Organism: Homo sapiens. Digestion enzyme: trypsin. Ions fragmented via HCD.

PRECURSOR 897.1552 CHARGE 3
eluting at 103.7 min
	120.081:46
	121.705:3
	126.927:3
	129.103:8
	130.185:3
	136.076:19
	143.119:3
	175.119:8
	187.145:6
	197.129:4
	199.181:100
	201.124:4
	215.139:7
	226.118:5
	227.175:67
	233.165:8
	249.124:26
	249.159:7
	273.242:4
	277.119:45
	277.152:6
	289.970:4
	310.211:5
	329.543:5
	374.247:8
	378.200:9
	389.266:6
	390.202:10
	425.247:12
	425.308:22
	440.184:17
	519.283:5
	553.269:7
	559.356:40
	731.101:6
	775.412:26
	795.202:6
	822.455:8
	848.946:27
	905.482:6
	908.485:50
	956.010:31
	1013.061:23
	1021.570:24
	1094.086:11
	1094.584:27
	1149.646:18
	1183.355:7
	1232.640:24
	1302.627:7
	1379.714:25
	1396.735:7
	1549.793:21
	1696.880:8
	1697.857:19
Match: LLFEYLTLFGIDDKISFDLSLAR [99%]
Modified residues: none
Elemental formula: C128H197N27O36
Theoretical neutral mass: 2688.4415 Da
Share of listed intensity explained: 77%
Source protein: Histidine--tRNA ligase, cytoplasmic (HARS1, P12081)
Position in protein: 304-326
Taxon: Homo sapiens
Order not shown by the fragments: Y5-L6, G10-I11, S16-D18, L19-A22
Peak annotations:
175.119	y1
559.356	y5
908.485	y8
1021.570	y9
1149.646	y10
1379.714	y12
1549.793	y14
775.412	y14++
1696.880	y15
848.946	y15++
905.482	y16++
956.010	y17++
1094.086	y19++
227.175	b2
374.247	b3
199.181	a2
187.145	int. LT-CO
197.129	int. LT-H2O
201.124	int. IS
215.139	int. LT
249.124	int. FE-CO
249.159	int. YL-CO
277.119	int. FE
277.152	int. YL
378.200	int. YLT
390.202	int. LFE
440.184	int. FEY
120.081	imm. F
136.076	imm. Y
1094.584	y19++ iso1